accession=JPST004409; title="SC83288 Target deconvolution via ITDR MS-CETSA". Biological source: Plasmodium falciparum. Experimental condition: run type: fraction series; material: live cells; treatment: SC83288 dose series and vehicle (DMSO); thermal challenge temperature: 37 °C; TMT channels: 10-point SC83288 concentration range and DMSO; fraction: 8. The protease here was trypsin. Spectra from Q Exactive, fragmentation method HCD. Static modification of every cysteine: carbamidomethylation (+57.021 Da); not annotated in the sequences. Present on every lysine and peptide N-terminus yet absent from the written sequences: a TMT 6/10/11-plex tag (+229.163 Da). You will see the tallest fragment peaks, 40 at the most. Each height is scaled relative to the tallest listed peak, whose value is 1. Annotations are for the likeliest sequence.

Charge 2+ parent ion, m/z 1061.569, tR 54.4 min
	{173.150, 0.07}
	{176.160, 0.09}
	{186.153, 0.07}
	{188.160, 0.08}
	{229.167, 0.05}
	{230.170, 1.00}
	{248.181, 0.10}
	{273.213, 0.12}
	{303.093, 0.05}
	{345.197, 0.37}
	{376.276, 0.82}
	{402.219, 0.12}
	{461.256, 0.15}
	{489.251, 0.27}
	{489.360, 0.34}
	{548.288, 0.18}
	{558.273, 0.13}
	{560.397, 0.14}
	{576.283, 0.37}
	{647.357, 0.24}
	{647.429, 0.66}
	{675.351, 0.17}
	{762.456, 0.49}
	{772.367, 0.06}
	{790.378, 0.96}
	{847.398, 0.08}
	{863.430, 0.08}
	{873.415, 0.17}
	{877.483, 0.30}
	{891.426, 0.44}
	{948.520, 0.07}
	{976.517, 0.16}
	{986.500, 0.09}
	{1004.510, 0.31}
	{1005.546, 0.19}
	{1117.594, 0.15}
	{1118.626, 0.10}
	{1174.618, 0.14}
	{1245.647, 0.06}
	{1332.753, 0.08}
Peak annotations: {"230.170": "intact tag", "345.197": "b1", "376.276": "y1", "402.219": "b2", "461.256": "a3", "489.251": "b3", "489.360": "y2", "548.288": "a4", "558.273": "b4-18", "560.397": "y3", "576.283": "b4", "647.357": "a5", "647.429": "y4", "675.351": "b5", "762.456": "y5", "772.367": "b6-18", "790.378": "b6", "863.430": "a7", "873.415": "b7-18", "877.483": "y6", "891.426": "b7", "948.520": "y7", "976.517": "a8", "986.500": "b8-18", "1004.510": "b8", "1005.546": "y8", "1117.594": "b9", "1118.626": "y9", "1174.618": "b10", "1245.647": "b11", "1332.753": "y11"}
ID: N(deam)GSSVDTLLGAN(deam)DSALK
Chance of being right: 0.99
PTMs: deamidation on N1 and deamidation on N12
Formula: C84[13C]8H154N20[15N]2O34
Theoretical neutral mass: 2121.1207 Da
Bond coverage: 16 of 16
Protein: Thioredoxin 1 (TRX1, Q7KQL8)